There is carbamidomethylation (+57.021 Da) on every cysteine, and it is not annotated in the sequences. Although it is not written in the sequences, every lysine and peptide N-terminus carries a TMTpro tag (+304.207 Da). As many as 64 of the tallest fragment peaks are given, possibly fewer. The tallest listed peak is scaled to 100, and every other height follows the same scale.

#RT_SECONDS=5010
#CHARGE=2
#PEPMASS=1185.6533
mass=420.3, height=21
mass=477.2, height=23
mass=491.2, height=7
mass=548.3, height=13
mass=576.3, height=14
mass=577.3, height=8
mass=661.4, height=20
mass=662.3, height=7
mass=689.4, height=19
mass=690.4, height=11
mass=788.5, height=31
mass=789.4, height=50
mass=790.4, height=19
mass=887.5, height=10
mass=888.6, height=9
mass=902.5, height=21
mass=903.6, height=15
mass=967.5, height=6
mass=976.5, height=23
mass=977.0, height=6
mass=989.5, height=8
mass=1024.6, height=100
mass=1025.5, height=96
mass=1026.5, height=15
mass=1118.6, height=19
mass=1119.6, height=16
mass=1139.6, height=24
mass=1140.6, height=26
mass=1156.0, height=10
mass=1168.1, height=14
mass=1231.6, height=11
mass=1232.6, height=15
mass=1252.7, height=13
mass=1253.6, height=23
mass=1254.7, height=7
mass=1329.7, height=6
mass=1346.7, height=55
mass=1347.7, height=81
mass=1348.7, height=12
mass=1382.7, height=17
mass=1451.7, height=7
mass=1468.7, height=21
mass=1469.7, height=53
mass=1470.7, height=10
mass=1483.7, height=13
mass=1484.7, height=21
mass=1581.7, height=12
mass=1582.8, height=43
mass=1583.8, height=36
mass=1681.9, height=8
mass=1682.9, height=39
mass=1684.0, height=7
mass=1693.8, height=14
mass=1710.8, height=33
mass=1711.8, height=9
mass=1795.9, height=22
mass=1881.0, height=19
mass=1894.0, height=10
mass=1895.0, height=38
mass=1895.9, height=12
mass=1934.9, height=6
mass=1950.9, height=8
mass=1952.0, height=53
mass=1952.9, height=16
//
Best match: DAGIQLSEIDHVVLVGGSTR
Reliability: almost certain, 99%
PTMs: only the fixed ones
Calculated monoisotopic mass: 2369.2875 Da
Bond coverage: 14 of 19
Protein: Chaperone protein DnaK (dnaK, A0ABY3WCL9)
Location: 296-315
Residues whose order the peaks leave open: D1-A2, G16-R20
Peak annotations: b1 or y4 420.3; y5 477.2; b2 491.2; b3 548.3; y6 576.3; b4 661.4; b4 M+1 662.3; y7 689.4; y7 M+1 690.4; y8 788.5; b5 789.4; b5 M+1 790.4; y9 887.5; b6 902.5; b6 M+1 903.6; y19^2 or b16^2 976.5; b7 989.5; y10 1024.6; b8 1118.6; b8 M+1 1119.6; y11 1139.6; b9 1231.6; y12 1252.7; b10-NH3 1329.7; b10 1346.7; y14-NH3 1451.7; y14 1468.7; b11 1483.7; y15 1581.7; b12 1582.8; b12 M+1 1583.8; b13 1681.9; b15 1894.0

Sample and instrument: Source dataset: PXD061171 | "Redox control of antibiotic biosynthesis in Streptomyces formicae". The analysed material came from Streptomyces formicae. The sample: material: whole-cell biomass; medium: SFM agar; time: 5 days growth. Proteolytic enzyme: trypsin. For these measurements the instrument was Orbitrap Eclipse and fragmentation was done by CID. Fragments were measured at unit resolution, so match them within 0.5 m/z.